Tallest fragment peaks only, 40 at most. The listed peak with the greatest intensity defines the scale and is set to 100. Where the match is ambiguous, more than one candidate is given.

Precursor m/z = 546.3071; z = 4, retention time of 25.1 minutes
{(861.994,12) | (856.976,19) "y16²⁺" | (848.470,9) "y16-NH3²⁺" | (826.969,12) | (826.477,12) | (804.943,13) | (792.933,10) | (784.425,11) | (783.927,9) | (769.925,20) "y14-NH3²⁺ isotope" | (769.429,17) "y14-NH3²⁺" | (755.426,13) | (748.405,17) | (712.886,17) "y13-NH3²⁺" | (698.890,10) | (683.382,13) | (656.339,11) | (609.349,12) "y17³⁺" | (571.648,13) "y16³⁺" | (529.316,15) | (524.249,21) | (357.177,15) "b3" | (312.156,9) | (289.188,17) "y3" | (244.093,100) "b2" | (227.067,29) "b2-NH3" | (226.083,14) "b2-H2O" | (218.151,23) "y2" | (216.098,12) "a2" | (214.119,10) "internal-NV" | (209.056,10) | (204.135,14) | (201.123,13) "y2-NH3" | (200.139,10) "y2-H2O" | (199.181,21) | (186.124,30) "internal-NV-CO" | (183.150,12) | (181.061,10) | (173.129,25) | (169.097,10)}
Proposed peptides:
1. DQLIGTLRQEAADRNVIAAK (90%)
Modifications: none | Molecular formula: C92H160N30O31 | Theoretical neutral mass: 2181.1866 Da | Precursor error: +5.8 ppm | Intensity explained: 57% | Cleavages seen: 5 of 19 | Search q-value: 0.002 | Protein: OmpA-like domain-containing protein (NITMOv2_2507, A0A0K2GD97) | Protein positions: 243-262 | Organism: Nitrospira moscoviensis | Order not fixed by the main ion series: D1-Q2, G5-I17, A19-K20

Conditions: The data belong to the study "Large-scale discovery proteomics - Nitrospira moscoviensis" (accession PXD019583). Sample species: Nitrospira moscoviensis. Deep discovery proteomics of the nitrite-oxidizing bacterium Nitrospira moscoviensis grown on nitrite in a membrane bioreactor, to confirm expression of a genome-scale metabolic model. A soluble/whole-cell protein digest was split into 8 high pH reversed-phase fractions, and a membrane protein fraction was digested with five protease schemes; each was injected in duplicate. Sample conditions: strain: M-1; genome: NZ_CP011801.1; material: cells; medium: NOB mineral salts medium with nitrite; setting: membrane bioreactor, steady state; extract: membrane protein fraction (DDM solubilised). Enzymatic digestion was performed using trypsin. Acquired on Q Exactive.